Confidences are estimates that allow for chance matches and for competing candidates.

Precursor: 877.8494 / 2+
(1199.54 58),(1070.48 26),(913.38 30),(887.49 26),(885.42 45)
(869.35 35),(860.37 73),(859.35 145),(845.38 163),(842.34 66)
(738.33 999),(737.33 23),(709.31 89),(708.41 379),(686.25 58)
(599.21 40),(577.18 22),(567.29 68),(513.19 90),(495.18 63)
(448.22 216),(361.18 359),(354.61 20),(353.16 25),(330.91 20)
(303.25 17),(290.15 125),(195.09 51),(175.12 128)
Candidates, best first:
1. HGASC[+57.0215]PVGM[+15.9949]GVSC[+47.9847]SADR, good
PTMs: carbamidomethylation on C5, oxidation on M9 and trioxidation on C13
Error: +1.4 ppm
Backbone bonds with an ion: 11 of 16
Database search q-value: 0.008
Observed mass: 1753.684 Da
Order not fixed by the main ion series: H1-G2, A3-S4, P6-V7, G8-M9, G10-V11
Labelled peaks:
ion	m/z
y1	175.12
b2	195.09
y2	290.15
b4	353.16
y3	361.18
y4	448.22
b5	513.19
y5	599.21
y6	686.25
b7	709.31
y8	842.34
precursor-NH3++	869.35
b9	913.38

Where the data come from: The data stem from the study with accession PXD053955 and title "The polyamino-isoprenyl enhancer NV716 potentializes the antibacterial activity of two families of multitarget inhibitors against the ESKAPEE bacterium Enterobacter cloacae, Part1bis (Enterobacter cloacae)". The sample was prepared from Enterobacter cloacae. Sample details: strain: ATCC 23355; material: cell lysate; extract: streptavidin enrichment of click-labelled proteins. The peptides result from digestion with trypsin. Spectra were acquired on Q Exactive Plus. These are deconvoluted peaks, so an ion of higher charge, the precursor included, can appear at its 1+ m/z.